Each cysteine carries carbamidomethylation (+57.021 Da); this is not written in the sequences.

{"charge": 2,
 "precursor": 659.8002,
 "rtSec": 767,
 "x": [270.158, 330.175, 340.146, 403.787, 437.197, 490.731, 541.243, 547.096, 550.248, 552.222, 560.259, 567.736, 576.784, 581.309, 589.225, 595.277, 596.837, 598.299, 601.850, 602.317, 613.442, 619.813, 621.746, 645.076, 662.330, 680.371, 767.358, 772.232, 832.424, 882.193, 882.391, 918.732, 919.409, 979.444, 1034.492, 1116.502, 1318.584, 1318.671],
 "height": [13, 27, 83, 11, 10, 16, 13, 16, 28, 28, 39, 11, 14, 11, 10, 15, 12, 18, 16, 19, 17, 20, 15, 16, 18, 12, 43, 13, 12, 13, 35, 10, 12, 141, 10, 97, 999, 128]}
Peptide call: MAHPDGEYATAR 90%
Modifications: none
Formula: C55H83N17O19S
Calculated mass: 1317.5772 Da
Mass error: +6.6 ppm
Cleavages seen: 5 of 11
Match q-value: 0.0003
Precursor neutral mass: 1317.586 Da
Residues the ladder does not order: M1-A2, G6-E7, Y8-R12
Annotated peaks: 330.175 [y_3-NH3], 340.146 [b_3], 437.197 [b_4], 550.248 [y_10-NH3^2], 552.222 [b_5], 581.309 [y_5], 767.358 [y_7], 882.391 [y_8], 979.444 [y_9], 1116.502 [y_10], 1318.584 [p]

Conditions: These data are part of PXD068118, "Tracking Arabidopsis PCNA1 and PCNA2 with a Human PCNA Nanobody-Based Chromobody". Biological source: Arabidopsis thaliana. Sample details: material: flower buds; treatment: pull-down with RFP-Trap; extract: formaldehyde cross-linked RFP-Trap immunoprecipitate. The digestion used trypsin. Mass spectrometer used: timsTOF Pro 2.